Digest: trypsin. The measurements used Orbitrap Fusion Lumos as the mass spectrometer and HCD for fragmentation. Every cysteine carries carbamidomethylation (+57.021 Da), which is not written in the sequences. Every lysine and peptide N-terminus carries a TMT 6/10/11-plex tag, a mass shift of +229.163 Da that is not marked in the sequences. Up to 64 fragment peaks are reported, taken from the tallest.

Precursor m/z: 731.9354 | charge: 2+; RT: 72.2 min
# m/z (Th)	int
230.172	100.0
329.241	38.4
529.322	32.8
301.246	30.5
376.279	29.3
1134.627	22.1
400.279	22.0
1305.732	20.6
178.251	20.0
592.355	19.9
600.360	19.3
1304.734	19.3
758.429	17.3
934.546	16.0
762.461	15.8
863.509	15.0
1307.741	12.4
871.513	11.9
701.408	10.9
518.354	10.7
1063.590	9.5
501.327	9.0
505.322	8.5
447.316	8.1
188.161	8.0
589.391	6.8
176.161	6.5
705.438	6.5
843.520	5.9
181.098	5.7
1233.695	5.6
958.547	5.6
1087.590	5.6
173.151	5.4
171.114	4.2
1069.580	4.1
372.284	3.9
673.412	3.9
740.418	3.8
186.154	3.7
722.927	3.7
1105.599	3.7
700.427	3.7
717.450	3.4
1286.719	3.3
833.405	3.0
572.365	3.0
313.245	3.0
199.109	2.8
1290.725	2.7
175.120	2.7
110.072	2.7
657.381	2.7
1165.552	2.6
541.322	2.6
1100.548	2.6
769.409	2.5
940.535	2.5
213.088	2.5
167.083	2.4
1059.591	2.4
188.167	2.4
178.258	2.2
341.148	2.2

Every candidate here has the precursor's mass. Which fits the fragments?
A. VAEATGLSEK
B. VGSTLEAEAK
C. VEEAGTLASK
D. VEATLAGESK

Pick A, VAEATGLSEK. Matched b and y ion counts: 18 for A, 5 for B, 4 for C and 8 for D.

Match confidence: 0.99
Fragment matches:
- 376.279: y(1)
- 505.322: y(2)
- 592.355: y(3)
- 705.438: y(4)
- 762.461: y(5)
- 863.509: y(6)
- 934.546: y(7)
- 1063.590: y(8)
- 1134.627: y(9)
- 329.241: b(1)
- 400.279: b(2)
- 529.322: b(3)
- 600.360: b(4)
- 701.408: b(5)
- 758.429: b(6)
- 871.513: b(7)
- 958.547: b(8)
- 1087.590: b(9)
- 740.418: b(6)-H2O
- 940.535: b(8)-H2O
- 1069.580: b(9)-H2O
- 301.246: a(1)
- 372.284: a(2)
- 501.327: a(3)
- 572.365: a(4)
- 673.412: a(5)
- 843.520: a(7)
- 1059.591: a(9)
- 722.927: parent-H2O(2+)
- 171.114: internal GL
- 230.172: intact tag